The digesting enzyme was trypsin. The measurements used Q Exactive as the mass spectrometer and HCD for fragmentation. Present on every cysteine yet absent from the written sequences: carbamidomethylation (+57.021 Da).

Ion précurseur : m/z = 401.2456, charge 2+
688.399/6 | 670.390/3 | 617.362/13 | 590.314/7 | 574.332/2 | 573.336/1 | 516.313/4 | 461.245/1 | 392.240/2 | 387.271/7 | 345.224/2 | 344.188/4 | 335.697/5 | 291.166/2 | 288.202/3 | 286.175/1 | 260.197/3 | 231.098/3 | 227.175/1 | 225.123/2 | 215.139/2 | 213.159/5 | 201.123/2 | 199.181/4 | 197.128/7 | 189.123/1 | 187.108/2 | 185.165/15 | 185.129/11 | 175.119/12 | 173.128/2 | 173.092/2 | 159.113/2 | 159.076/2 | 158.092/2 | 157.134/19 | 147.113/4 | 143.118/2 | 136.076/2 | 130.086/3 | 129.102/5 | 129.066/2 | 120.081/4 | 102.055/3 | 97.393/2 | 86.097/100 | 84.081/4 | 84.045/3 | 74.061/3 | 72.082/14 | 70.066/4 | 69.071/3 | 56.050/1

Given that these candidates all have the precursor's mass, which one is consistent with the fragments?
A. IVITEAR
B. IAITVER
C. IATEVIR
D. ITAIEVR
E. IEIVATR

Answer: C
Matched fragment ions of the b and y series: 3 for A, 4 for B, 8 for C, 5 for D and 2 for E.

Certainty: 0.98
Assignments: imm. V (72.082); imm. T (74.061); imm. E-H2O (84.045); imm. L/I (86.097); imm. E (102.055); a(2) (157.134); y(1)-NH3 (158.092); internal AT (173.092); y(1) (175.119); b(2) (185.129); internal VI-CO (185.165); internal VI (213.159); internal TE (231.098); b(3) (286.175); y(2) (288.202); y(6)-H2O++ (335.697); y(3) (387.271); parent-H2O++ (392.240); y(4) (516.313); y(5) (617.362); y(6)-H2O (670.390); y(6) (688.399)